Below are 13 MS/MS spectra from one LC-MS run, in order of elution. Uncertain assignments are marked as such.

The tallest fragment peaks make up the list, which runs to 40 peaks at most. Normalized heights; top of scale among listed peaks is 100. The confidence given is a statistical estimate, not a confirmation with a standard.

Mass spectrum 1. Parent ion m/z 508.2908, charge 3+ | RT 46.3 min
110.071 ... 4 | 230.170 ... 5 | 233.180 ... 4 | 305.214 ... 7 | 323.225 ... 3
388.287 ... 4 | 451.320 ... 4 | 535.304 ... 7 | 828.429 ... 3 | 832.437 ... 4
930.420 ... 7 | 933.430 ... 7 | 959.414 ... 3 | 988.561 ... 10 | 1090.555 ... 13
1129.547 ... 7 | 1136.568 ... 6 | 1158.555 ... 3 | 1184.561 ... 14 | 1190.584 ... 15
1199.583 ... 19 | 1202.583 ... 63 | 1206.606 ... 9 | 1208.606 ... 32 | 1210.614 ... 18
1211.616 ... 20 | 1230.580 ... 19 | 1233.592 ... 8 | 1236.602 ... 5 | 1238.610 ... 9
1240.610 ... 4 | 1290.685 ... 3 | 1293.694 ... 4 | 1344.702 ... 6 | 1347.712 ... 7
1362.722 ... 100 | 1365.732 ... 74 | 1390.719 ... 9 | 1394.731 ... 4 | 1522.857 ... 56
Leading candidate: no confident match

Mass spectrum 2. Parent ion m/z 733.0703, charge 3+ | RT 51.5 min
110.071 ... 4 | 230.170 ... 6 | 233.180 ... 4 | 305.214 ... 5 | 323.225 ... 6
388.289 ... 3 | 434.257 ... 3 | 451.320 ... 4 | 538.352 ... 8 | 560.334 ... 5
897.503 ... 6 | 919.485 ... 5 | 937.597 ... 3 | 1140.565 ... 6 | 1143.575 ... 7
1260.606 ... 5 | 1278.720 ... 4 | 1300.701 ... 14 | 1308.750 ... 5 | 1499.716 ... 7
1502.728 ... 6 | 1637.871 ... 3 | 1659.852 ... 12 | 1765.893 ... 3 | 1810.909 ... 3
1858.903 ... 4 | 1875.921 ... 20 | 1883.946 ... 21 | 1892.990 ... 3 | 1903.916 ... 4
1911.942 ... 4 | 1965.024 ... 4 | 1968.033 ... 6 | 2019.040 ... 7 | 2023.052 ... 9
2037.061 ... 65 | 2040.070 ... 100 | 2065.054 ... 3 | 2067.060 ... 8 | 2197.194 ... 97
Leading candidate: [+304.2071]-EAK[+304.2071]PEDLMDSK[+304.2071], carrying a sodium ion in place of a proton (+21.982 Da) at an undetermined site, 0.40
Interpreted peaks:
- 451.320: y1 +K[+304.2071]
- 538.352: y2 +S
- 897.503: y5 +LMD
- 1260.606: y8 +PE[+21.9819]D
- 434.257: b1 +[+304.2071]-E
- 937.597: b3 +AK[+304.2071]
- 1300.701: b6 +PE[+21.9819]D
- 1659.852: b9 +LMD
- 2197.194: prec
- 305.214: intact tag

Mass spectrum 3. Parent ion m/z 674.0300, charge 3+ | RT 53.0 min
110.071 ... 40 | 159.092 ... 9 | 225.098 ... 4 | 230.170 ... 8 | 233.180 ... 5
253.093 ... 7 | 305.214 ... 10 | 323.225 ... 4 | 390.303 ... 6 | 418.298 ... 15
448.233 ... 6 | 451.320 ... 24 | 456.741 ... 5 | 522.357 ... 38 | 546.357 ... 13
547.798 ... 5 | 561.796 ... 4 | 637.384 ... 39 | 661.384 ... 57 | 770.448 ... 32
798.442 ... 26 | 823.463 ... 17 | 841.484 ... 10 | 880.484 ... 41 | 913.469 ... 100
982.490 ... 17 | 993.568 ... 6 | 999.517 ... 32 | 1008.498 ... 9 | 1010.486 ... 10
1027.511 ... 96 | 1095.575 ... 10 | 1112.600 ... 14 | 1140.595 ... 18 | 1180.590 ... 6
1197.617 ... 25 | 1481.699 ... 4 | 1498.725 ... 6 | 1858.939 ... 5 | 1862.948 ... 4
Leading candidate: [+304.2071]-IQN[+0.9840]HDNLGWDAK[+304.2071], 0.99
Modified residues: a TMTpro tag on the N-terminus, deamidation on N3 and a TMTpro tag on K12; Formula: C77[13C]14H140N20[15N]4O27; Precursor mass error: +0.5 ppm; Bond coverage: 11 of 11; Protein match: Iron-sulfur clusters transporter ABCB7, mitochondrial (Abcb7, Q704E8)
Interpreted peaks:
- 451.320: y1 +K[+304.2071]
- 522.357: y2 +A
- 637.384: y3 +D
- 823.463: y4 +W
- 880.484: y5 +G
- 993.568: y6 +L
- 418.298: b1 +[+304.2071]-I
- 546.357: b2 +Q
- 661.384: b3 +N[+0.9840]
- 798.442: b4 +H
- 913.469: b5 +D
- 1027.511: b6 +N
- 1140.595: b7 +L
- 1197.617: b8 +G
- 1498.725: b10 +WD
- 448.233: b5-H2O 2+
- 1010.486: b6-NH3
- 561.796: b7-H2O 2+
- 1180.590: b8-NH3
- 1481.699: b10-NH3
- 390.303: a1
- 770.448: a4
- 999.517: a6
- 1112.600: a7
- 225.098: internal-N[+0.9840]H-CO
- 253.093: internal-N[+0.9840]H
- 110.071: imm. H
- 159.092: imm. W
- 305.214: intact tag

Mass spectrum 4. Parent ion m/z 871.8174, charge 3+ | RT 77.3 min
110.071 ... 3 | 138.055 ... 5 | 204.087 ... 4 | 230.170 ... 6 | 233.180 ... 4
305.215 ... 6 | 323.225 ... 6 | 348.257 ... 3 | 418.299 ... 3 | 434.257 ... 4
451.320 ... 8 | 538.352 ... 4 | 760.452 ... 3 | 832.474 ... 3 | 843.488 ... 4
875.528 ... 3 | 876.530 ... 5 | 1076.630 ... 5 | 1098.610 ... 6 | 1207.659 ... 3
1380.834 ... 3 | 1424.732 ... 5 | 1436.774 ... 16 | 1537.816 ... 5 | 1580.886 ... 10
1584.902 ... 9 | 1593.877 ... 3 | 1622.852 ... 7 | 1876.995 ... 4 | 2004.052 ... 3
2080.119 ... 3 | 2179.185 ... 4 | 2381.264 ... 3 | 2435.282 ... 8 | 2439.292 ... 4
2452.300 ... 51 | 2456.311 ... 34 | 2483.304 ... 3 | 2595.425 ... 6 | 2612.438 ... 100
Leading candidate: no reliable match

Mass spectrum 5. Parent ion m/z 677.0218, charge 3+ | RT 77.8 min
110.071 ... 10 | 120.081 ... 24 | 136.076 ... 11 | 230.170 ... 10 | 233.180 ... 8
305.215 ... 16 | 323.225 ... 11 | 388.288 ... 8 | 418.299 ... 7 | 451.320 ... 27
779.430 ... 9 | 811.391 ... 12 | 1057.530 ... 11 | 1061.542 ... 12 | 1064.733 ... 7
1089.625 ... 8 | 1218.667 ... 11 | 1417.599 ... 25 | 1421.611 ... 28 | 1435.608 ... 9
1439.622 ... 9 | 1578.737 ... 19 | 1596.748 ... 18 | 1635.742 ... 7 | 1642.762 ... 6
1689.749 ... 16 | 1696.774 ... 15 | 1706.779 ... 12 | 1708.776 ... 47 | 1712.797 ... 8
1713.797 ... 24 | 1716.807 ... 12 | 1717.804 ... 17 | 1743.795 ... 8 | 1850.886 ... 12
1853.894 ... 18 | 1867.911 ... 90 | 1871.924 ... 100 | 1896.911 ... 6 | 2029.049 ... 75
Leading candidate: not identified

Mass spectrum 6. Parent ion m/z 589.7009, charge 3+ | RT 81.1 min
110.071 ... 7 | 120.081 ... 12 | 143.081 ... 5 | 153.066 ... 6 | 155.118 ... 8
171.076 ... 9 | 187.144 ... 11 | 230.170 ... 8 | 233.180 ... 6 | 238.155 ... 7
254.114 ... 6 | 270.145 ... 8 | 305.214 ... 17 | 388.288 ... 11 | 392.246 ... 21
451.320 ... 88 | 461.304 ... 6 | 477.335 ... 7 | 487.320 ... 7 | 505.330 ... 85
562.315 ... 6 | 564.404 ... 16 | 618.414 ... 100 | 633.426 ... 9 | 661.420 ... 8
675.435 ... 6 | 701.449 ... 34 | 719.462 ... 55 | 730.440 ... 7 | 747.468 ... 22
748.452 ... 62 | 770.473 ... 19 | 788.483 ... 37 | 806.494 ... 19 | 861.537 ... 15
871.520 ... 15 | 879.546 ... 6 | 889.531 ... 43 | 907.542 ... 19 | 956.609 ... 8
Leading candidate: [+304.2071]-SLLTSTINS[-18.0106]IK[+304.2071], 0.85
Modified residues: a TMTpro tag on the N-terminus, dehydration on S9 and a TMTpro tag on K11; Formula: C67[13C]14H141N15[15N]4O23; Precursor mass error: +0.6 ppm; Bond coverage: 10 of 10; Protein match: Unconventional myosin-Va (Myo5a, Q9QYF3)
Interpreted peaks:
- 451.320: y1 +K[+304.2071]
- 564.404: y2 +I
- 633.426: y3 +S[-18.0106]
- 747.468: y4 +N
- 392.246: b1 +[+304.2071]-S
- 505.330: b2 +L
- 618.414: b3 +L
- 719.462: b4 +T
- 806.494: b5 +S
- 907.542: b6 +T
- 730.440: y4-NH3
- 487.320: b2-H2O
- 701.449: b4-H2O
- 788.483: b5-H2O
- 889.531: b6-H2O
- 477.335: a2
- 879.546: a6
- 305.214: intact tag

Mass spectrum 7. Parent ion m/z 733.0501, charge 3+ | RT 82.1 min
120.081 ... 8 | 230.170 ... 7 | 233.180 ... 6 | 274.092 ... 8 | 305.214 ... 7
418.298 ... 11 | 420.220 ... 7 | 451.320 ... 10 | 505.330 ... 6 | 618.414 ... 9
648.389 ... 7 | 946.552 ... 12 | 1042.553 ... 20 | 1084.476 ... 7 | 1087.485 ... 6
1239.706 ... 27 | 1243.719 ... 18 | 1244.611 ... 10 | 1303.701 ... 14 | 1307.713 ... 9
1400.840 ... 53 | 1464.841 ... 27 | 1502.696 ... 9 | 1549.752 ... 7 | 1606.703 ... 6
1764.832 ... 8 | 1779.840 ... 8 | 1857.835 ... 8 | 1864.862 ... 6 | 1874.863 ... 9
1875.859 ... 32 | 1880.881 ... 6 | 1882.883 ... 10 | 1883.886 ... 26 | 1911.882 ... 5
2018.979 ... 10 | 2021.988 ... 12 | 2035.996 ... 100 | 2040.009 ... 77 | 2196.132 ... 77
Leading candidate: [+304.2071]-LTELSMQDEELMK[+304.2071] + a sodium ion in place of a proton (+21.982 Da) (site open), 0.40
Interpreted peaks:
- 451.320: y1 +K[+304.2071]
- 1549.752: y10
- 1779.840: y12 +TE
- 418.298: b1 +[+304.2071]-L
- 648.389: b3 +TE
- 1244.611: b8
- 1502.696: b10 +EE
- 305.214: intact tag

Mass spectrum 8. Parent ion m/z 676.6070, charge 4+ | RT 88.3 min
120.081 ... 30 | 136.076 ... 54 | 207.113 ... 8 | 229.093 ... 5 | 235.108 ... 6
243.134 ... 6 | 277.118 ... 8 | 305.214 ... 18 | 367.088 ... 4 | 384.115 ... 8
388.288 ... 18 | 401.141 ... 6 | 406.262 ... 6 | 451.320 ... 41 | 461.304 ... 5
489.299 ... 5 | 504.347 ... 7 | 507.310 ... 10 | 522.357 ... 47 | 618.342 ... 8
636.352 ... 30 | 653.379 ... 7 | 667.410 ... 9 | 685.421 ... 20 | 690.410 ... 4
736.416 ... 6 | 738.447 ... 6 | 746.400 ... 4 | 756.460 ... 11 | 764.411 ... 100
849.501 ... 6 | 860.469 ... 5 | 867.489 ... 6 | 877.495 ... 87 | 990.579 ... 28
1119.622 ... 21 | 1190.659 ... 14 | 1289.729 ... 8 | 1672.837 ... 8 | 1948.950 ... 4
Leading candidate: [+304.2071]-TTEQLIEAVNNGDFE[-18.0106]AYAK[+304.2071], 0.60 / [+304.2071]-TTEQLIEAVNNGD[-18.0106]FEAYAK[+304.2071], 0.25
The peaks do not settle the modification site.
Protein match: Calcium/calmodulin-dependent protein kinase type II subunit beta (Camk2b, P08413)
Interpreted peaks, taking the likeliest candidate:
- 451.320: y1 +K[+304.2071]
- 522.357: y2 +A
- 685.421: y3 +Y
- 756.460: y4 +A
- 867.489: y5 +E[-18.0106]
- 406.262: b1 +[+304.2071]-T
- 507.310: b2 +T
- 636.352: b3 +E
- 764.411: b4 +Q
- 877.495: b5 +L
- 990.579: b6 +I
- 1119.622: b7 +E
- 1190.659: b8 +A
- 1289.729: b9 +V
- 504.347: y2-H2O
- 667.410: y3-H2O
- 738.447: y4-H2O
- 489.299: b2-H2O
- 618.342: b3-H2O
- 746.400: b4-H2O
- 860.469: b5-NH3
- 1672.837: b13-NH3
- 736.416: a4
- 849.501: a5
- 207.113: internal-AY-CO
- 229.093: internal-NN
- 235.108: internal-AY
- 243.134: internal-IE
- 401.141: internal-NNGD
- 120.081: imm. F
- 136.076: imm. Y
- 305.214: intact tag

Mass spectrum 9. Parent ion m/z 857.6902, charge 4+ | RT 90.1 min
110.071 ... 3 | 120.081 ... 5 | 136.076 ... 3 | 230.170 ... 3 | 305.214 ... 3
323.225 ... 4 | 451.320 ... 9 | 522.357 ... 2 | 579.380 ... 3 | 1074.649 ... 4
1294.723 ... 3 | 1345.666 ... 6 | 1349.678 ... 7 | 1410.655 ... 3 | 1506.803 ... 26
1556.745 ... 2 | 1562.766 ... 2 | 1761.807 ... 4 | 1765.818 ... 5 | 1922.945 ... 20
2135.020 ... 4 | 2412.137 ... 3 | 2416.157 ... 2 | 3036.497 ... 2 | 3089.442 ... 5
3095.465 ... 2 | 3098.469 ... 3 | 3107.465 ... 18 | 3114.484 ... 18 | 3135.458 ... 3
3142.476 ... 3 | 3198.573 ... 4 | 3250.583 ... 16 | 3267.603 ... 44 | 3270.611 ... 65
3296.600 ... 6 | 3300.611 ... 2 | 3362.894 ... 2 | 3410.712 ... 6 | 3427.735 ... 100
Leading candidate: [+304.2071]-VEGDTC[+57.0215]SLN[+0.9840]EFTITGSTYAPIGEVQK[+304.2071] selected as M+2, 0.55
Interpreted peaks:
- 451.320: y1 +K[+304.2071]
- 579.380: y2 +Q
- 1074.649: y7
- 1410.655: b10
- 120.081: imm. F
- 136.076: imm. Y
- 305.214: intact tag

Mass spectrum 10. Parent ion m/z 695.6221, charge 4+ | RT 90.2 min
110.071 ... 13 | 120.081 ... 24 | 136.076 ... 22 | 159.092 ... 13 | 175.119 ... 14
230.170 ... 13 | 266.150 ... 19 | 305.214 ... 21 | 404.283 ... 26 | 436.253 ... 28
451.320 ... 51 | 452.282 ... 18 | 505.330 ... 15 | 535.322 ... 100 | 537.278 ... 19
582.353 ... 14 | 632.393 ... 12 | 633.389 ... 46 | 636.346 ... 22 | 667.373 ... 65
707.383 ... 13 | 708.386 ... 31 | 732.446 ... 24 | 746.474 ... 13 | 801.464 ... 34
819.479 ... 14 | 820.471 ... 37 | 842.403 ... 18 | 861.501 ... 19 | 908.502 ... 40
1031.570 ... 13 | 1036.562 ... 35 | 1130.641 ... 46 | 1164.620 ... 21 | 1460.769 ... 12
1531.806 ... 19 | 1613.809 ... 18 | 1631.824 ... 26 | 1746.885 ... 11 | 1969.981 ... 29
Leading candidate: [+304.2071]-VTQLDSTVEEVSLQDINMK[+304.2071] with a sodium ion in place of a proton (+21.982 Da); the site is not settled, 0.40
Interpreted peaks:
- 451.320: y1 +K[+304.2071]
- 1631.824: y11
- 404.283: b1 +[+304.2071]-V
- 505.330: b2 +T
- 633.389: b3 +Q
- 746.474: b4 +L
- 861.501: b5 +D
- 667.373: y9-H2O 2+
- 1613.809: y11-H2O
- 1031.570: b7-H2O
- 1130.641: b8-H2O
- 305.214: intact tag

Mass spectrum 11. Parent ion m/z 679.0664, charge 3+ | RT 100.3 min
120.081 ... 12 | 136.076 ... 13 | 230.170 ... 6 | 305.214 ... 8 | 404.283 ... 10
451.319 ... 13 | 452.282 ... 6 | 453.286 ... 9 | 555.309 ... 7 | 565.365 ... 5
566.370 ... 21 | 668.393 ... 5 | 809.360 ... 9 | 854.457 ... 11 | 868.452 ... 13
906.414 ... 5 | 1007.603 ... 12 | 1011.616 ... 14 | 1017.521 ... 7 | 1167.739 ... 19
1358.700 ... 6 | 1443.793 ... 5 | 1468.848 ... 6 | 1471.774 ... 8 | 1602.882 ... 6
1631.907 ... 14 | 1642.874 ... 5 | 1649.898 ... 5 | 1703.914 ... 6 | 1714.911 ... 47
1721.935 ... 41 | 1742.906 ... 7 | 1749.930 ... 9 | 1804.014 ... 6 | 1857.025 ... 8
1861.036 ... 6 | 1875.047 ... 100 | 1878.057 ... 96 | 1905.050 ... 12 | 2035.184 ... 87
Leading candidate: unassigned

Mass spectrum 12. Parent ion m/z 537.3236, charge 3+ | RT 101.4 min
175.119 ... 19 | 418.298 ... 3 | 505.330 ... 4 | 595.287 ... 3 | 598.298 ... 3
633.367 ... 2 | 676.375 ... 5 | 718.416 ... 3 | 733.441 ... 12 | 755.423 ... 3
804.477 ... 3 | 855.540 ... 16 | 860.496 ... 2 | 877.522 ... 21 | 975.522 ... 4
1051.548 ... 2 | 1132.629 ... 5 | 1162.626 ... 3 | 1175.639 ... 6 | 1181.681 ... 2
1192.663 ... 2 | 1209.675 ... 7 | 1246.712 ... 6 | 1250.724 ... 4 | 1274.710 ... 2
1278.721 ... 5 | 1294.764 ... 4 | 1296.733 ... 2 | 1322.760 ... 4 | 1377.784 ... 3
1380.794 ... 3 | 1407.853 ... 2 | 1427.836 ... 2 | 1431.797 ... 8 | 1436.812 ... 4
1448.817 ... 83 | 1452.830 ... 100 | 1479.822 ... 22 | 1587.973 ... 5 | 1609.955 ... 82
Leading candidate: [+304.2071]-LSIDAIAAQLLR, carrying a sodium ion in place of a proton (+21.982 Da) at an undetermined site, 0.40
Interpreted peaks:
- 175.119: y1 +R
- 855.540: y8
- 1192.663: y11 +SID[+21.9819]
- 418.298: b1 +[+304.2071]-L
- 505.330: b2 +S
- 755.423: b4 +ID[+21.9819]
- 1209.675: b9
- 1322.760: b10 +L
- 975.522: y9-NH3
- 1175.639: y11-NH3
- 1181.681: a9
- 1294.764: a10
- 1609.955: prec

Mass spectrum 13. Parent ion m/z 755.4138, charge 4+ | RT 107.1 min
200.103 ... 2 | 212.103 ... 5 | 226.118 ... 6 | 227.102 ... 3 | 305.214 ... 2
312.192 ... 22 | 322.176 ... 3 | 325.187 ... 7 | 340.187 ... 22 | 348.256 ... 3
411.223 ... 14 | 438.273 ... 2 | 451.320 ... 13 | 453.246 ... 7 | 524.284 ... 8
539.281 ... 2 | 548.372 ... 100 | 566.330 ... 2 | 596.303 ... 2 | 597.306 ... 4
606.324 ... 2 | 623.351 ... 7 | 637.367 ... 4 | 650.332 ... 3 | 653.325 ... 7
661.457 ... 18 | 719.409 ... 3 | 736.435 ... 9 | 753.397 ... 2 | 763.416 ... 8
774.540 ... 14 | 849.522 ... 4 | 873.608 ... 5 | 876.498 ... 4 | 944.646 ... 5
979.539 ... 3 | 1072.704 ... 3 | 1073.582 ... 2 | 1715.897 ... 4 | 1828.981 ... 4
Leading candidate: [+304.2071]-TEDLIQSVLTEVEAQTIEELK[+304.2071], carrying a sodium ion in place of a proton (+21.982 Da) at an undetermined site, 0.40
Interpreted peaks:
- 451.320: y1 +K[+304.2071]
- 1715.897: y12
- 1828.981: y13 +L
- 650.332: b3 +[+304.2071]-TED
- 763.416: b4 +L
- 876.498: b5 +I
- 1073.582: b7-H2O
- 305.214: intact tag

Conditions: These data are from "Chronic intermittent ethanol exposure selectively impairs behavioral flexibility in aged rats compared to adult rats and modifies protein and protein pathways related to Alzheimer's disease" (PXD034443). The sample material stems from Rattus norvegicus. Sample details: material: hippocampus; time: aged (70 weeks old at start); tmt mix: ethanol gavage and water gavage rats; fraction: 21. Cleavage enzyme: trypsin. The experiment used Q Exactive HF as its mass spectrometer.